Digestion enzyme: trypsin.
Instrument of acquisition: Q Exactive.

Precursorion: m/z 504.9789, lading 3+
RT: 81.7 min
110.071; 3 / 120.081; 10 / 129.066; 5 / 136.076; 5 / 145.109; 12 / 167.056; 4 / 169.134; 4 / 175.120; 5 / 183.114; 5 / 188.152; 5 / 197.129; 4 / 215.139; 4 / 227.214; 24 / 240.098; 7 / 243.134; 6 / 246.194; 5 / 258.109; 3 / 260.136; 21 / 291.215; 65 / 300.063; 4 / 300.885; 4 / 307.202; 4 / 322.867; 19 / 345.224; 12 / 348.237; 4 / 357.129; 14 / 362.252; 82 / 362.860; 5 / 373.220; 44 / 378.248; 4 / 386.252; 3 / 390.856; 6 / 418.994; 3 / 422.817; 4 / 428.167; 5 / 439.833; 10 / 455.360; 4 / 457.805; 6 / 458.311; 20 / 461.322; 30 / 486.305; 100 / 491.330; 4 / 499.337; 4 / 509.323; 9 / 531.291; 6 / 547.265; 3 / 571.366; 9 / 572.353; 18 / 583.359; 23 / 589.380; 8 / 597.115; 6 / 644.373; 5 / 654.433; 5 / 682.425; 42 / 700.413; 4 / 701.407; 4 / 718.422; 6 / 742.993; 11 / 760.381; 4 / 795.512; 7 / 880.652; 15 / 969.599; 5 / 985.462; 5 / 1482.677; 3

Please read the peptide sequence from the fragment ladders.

The precursor appears at m/z 504.9789 with charge 3+; its neutral mass is 1511.915 Da.

The y-ion series, read from the C-terminus, with a start of 19.018 (water plus a proton):
y1 291.215: +272.197 = K(+144.10)
y2 362.252: +71.037 = A
y3 461.322: +99.070 = V
y4 589.380: +128.058 = Q
y5 718.422: +129.042 = E
Remainder from the last y ion to MH+: 794.50 = residues not identified by this step

b ladder from the N-terminus, baseline proton = 1.007:
b1 260.136: +259.129 = D with the terminal +144.10
b2 373.220: +113.084 = L/I
b3 486.305: +113.085 = L/I
b4 583.359: +97.054 = P
b5 682.425: +99.066 = V
b6 795.512: +113.087 = L/I

Peptide: (itraq4)-DLLPVLEQVAK(itraq4) | calculated mass: 1511.917 Da. The masses do not tell L from I, so that choice is not read from the ladders.

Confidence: 99%
Fragment annotation:
291.215  y1
362.252  y2
461.322  y3
589.380  y4
718.422  y5
260.136  b1
373.220  b2
486.305  b3
583.359  b4
682.425  b5
795.512  b6
571.366  y4-H2O
572.353  y4-NH3
700.413  y5-H2O
345.224  a2
458.311  a3
654.433  a5
169.134  PV-CO internal
197.129  PV internal
215.139  LE-CO internal
240.098  EQ-H2O internal
243.134  LE internal
258.109  EQ internal
145.109  tag ion